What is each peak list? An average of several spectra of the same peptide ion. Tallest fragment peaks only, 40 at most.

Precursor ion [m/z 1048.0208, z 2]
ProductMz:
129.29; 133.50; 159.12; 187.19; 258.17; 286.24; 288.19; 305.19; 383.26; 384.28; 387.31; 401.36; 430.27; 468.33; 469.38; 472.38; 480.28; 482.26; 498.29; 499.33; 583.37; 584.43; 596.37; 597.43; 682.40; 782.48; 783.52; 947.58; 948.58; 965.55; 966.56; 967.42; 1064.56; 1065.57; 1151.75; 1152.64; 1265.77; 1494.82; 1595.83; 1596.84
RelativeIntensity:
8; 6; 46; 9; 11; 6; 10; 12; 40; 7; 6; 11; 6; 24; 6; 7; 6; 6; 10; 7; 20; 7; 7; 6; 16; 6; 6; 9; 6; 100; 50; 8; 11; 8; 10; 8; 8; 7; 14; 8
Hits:
  ITWVTNDNSVPSVVDYGTK [confident]
Modifications: none | Elemental formula: C93H143N23O32 | Calculated monoisotopic mass: 2094.0269 Da | Matched intensity: 79%
Interpreted peaks: y1-H2O at 129.29, Imm-W at 159.12, a2 at 187.19, y3-NH3 at 288.19, y3 at 305.19, b3-H2O at 383.26, b3 at 401.36, y4 at 468.33, y4 iso1 at 469.38, a4 at 472.38, b4-H2O at 482.26, y5 or b5-H2O at 583.37, y6 at 682.40, y9-H2O at 947.58, y9 at 965.55, y9 iso1 at 966.56, y10 at 1064.56, y10 iso1 at 1065.57, y11 at 1151.75, y11 iso1 at 1152.64, y12 at 1265.77, y15 at 1595.83, y15 iso1 at 1596.84

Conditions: Species sampled: Zea mays. Fragmentation method: HCD. Fragment tolerance: 0.5 m/z.